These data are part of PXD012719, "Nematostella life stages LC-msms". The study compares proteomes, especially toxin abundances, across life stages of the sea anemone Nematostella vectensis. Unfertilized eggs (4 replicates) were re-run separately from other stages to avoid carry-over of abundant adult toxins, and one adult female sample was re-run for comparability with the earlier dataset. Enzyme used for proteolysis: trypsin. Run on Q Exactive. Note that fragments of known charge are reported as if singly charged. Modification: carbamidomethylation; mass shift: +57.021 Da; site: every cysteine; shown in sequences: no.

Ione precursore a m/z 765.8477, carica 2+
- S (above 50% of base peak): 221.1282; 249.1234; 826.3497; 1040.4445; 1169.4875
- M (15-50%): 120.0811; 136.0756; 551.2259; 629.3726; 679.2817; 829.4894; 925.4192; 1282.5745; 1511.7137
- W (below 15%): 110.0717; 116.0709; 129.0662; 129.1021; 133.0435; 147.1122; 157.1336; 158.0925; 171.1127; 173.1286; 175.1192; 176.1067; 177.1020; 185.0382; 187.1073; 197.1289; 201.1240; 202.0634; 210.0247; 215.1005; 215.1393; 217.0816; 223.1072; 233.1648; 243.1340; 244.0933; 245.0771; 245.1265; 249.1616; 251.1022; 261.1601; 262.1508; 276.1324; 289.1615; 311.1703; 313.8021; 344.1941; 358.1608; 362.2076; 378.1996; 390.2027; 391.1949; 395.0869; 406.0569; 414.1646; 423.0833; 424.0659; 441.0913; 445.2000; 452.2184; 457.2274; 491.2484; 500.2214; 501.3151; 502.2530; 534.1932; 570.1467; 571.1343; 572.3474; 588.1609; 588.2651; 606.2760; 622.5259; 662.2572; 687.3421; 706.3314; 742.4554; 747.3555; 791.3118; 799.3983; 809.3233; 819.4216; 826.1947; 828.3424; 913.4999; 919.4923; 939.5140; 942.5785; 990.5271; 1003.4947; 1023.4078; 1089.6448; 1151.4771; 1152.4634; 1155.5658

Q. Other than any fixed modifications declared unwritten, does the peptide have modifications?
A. No, nothing to report.

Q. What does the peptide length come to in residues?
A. 12 residues in total.

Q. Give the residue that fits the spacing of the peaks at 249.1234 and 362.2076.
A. Subtraction gives 113.0842, which matches the residue mass of leucine or isoleucine (L/I) (113.0841).

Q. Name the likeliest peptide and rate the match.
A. TFLEDVFQCESR
Certainty: 0.99

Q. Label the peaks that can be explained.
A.
* 175.1192 = y1
* 262.1508 = y2
* 391.1949 = y3
* 551.2259 = y4
* 679.2817 = y5
* 826.3497 = y6
* 925.4192 = y7
* 1040.4445 = y8
* 1169.4875 = y9
* 1282.5745 = y10
* 249.1234 = b2
* 362.2076 = b3
* 491.2484 = b4
* 606.2760 = b5
* 158.0925 = y1-NH3
* 245.1265 = y2-NH3
* 534.1932 = y4-NH3
* 662.2572 = y5-NH3
* 809.3233 = y6-NH3
* 1151.4771 = y9-H2O
* 1152.4634 = y9-NH3
* 344.1941 = b3-H2O
* 588.2651 = b5-H2O
* 221.1282 = a2
* 187.1073 = int. DV-CO
* 215.1005 = int. DV
* 215.1393 = int. LE-CO
* 217.0816 = int. ES
* 233.1648 = int. FL-CO
* 243.1340 = int. LE
* 245.0771 = int. ED
* 261.1601 = int. FL
* 276.1324 = int. FQ
* 358.1608 = int. LED
* 390.2027 = int. FLE
* 457.2274 = int. LEDV
* 120.0811 = immonium F
* 133.0435 = immonium C(cam)

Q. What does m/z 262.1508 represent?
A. The peak at m/z 262.1508 is assigned to y2, which represents the last 2 residues (SR), charge 1+.

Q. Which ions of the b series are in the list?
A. b2, b3, b4 and b5.